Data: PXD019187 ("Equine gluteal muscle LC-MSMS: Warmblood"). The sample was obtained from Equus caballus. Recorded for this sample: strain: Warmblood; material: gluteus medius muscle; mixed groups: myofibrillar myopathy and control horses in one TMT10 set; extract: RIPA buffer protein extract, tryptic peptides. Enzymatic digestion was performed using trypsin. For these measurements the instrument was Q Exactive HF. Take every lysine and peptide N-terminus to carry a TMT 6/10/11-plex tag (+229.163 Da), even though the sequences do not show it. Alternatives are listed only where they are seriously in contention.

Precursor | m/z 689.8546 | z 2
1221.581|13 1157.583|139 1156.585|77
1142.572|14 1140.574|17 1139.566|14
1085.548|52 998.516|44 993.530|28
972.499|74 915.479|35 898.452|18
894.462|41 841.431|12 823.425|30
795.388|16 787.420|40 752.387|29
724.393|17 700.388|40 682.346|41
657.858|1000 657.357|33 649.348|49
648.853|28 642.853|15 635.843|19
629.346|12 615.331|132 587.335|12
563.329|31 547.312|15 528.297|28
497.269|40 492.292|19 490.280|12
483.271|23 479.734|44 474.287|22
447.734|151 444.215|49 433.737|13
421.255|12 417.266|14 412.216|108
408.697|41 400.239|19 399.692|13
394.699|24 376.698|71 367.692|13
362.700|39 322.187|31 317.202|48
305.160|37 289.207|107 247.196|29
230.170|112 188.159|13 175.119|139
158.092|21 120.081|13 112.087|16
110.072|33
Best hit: SM[Oxidation]QSHAAVFR
Reliability: 99%
Formula: C56[13C]4H96N17[15N]O17S | Monoisotopic mass: 1377.7026 Da | Precursor error: -5.8 ppm | Explained intensity: 65% | Cleavages seen: 9 of 9 | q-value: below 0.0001 | Measured neutral mass: 1377.695 Da | Order not shown by the fragments: none
Peak identities:
| m/z | ion |
|---|---|
| 110.072 | immonium H |
| 112.087 | immonium R-NH3 |
| 120.081 | immonium F |
| 158.092 | y1-NH3+ |
| 175.119 | y1+ |
| 230.170 | cleaved tag |
| 289.207 | a1+ |
| 305.160 | y2-NH3+ |
| 317.202 | b1+ |
| 322.187 | y2+ |
| 399.692 | b5-H2O++ |
| 400.239 | b2-CH4SO+ |
| 408.697 | b5++ |
| 421.255 | y3+ |
| 444.215 | b6++ |
| 474.287 | y4-H2O+ |
| 479.734 | b7++ |
| 492.292 | y4+ |
| 528.297 | b3-CH4SO+ |
| 563.329 | y5+ |
| 615.331 | b4-CH4SO+ |
| 657.858 | p-CH4SO++ |
| 700.388 | y6+ |
| 752.387 | b5-CH4SO+ |
| 787.420 | y7+ |
| 823.425 | b6-CH4SO+ |
| 894.462 | b7-CH4SO+ |
| 898.452 | y8-NH3+ |
| 915.479 | y8+ |
| 993.530 | b8-CH4SO+ |
| 998.516 | y9-CH4SO+ |